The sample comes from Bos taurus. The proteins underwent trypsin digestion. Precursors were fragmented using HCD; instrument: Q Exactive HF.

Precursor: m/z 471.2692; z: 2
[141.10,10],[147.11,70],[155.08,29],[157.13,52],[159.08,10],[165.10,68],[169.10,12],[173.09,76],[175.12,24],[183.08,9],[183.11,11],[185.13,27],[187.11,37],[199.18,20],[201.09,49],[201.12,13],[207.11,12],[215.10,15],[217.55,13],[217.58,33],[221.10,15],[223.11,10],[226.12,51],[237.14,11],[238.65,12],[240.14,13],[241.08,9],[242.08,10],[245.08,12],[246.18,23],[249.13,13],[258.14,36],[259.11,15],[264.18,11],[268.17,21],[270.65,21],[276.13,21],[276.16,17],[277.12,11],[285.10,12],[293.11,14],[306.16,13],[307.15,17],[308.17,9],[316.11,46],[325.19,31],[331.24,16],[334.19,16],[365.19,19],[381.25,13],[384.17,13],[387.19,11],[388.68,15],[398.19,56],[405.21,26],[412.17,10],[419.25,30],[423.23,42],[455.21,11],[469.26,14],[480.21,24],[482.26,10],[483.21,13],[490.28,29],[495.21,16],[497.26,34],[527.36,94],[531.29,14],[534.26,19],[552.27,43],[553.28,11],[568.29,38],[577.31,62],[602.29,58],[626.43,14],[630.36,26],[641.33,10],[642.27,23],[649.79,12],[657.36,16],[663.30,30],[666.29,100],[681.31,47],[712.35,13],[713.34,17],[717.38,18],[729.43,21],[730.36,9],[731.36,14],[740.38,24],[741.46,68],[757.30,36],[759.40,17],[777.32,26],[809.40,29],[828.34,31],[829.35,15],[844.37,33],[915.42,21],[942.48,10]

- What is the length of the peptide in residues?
  Residues: 9.

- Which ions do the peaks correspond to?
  {"147.11": "y1 +K", "331.24": "y3 +AL", "527.36": "y5 +PV", "264.18": "y5(2+)", "626.43": "y6 +V", "741.46": "y7 +D", "201.09": "b2 +AE", "316.11": "b3 +D", "183.08": "b2-H2O", "173.09": "a2"}

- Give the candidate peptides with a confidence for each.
  AEDVPVALK (confident)
Likely co-fragmented peptide: LM[Oxidation]HVAYEEFEK (3+, m/z 471.22): y2 276.16, b3 398.19, y3 423.23, b4 497.26, y4 552.27, b5 568.29, y5 681.31, b6 731.36, y6 844.37